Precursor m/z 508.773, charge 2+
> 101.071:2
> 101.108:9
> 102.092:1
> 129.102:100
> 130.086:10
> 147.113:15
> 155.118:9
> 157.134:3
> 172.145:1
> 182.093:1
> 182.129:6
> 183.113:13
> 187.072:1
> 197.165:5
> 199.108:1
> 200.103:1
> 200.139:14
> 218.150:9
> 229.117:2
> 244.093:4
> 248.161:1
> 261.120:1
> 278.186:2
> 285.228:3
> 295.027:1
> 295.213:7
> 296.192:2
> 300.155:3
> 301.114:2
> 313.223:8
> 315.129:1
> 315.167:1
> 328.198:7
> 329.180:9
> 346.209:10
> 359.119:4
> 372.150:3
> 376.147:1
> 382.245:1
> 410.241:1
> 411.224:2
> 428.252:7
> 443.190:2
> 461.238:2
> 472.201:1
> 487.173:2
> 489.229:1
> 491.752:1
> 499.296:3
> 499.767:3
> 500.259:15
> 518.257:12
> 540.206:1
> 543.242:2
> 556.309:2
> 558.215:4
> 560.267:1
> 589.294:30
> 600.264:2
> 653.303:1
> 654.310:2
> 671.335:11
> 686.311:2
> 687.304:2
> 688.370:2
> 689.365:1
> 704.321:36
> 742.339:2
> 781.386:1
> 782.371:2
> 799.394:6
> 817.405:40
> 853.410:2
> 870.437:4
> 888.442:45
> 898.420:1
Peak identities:
147.113	y1
218.150	y2
346.209	y3
461.238	y4
518.257	y5
589.294	y6
704.321	y7
817.405	y8
888.442	y9
200.139	b2
313.223	b3
428.252	b4
556.309	b6
671.335	b7
799.394	b8
870.437	b9
129.102	y1-H2O
130.086	y1-NH3
328.198	y3-H2O
329.180	y3-NH3
686.311	y7-H2O
182.129	b2-H2O
183.113	b2-NH3
295.213	b3-H2O
410.241	b4-H2O
411.224	b4-NH3
654.310	b7-NH3
781.386	b8-H2O
782.371	b8-NH3
853.410	b9-NH3
101.108	a1
172.145	a2
285.228	a3
499.767	precursor-H2O²⁺
500.259	precursor-NH3²⁺
187.072	int DA
200.103	int QA
229.117	int ID
244.093	int DQ
300.155	int AID
301.114	int GDQ
315.129	int DQA
359.119	int DAGD
372.150	int AGDQ
101.071	Q immonium
Leading candidate: KAIDAGDQAK
Certainty: 99%
Formula: C42H73N13O16; Calculated monoisotopic mass: 1015.5298 Da; Matched intensity: 88%; Bond coverage: 9 of 9; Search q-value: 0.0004; Protein: Small ribosomal subunit protein bS20 (rpsT, Q2T0K8); Taxon: Burkholderia thailandensis

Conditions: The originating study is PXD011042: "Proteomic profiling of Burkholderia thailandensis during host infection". Organisms in this study: Homo sapiens and Burkholderia thailandensis. The sample: extract: total lysate (input); fraction: gel band 10. Protease used: trypsin. Recorded on Q Exactive.